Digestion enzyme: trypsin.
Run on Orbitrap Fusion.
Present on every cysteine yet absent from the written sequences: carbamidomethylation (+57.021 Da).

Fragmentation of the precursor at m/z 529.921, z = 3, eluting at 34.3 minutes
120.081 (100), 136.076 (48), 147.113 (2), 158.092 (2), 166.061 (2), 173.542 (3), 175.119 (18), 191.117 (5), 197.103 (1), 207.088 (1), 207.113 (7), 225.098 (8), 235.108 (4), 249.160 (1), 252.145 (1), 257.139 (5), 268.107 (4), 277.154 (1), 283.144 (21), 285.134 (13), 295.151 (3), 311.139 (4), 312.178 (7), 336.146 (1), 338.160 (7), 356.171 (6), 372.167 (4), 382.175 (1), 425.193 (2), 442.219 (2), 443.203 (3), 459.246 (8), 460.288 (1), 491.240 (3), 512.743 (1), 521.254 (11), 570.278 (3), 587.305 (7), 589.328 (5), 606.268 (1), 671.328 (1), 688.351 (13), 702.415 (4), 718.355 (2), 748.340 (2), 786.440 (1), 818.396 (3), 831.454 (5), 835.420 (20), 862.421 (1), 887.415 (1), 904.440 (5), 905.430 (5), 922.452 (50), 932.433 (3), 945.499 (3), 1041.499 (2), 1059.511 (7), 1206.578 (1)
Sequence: FYAFHSFTQFHR (confident, 99%)
Elemental formula: C78H98N20O17
Bond coverage: 10 of 11
Order not shown by the fragments: F1-Y2
Peak labels:
120.08: imm(F)
136.08: imm(Y)
158.09: y(1)-17
175.12: y(1)
197.10: int HS-28
207.09: int HS-18
207.11: int YA-28
225.10: int HS
235.11: int YA
257.14: int FH-28
283.14: a(2)
285.13: int FH
295.15: y(2)-17
311.14: b(2)
312.18: y(2)
356.17: int AFH
372.17: int FHS
382.18: b(3)
442.22: y(3)-17
443.20: int AFHS
459.25: y(3)
521.25: y(8)-18^2+
570.28: y(4)-17
587.31: y(4)
671.33: y(5)-17
688.35: y(5)
818.40: y(6)-17
835.42: y(6)
904.44: y(7)-18
905.43: y(7)-17
922.45: y(7)
1041.50: y(8)-18
1059.51: y(8)
1206.58: y(9)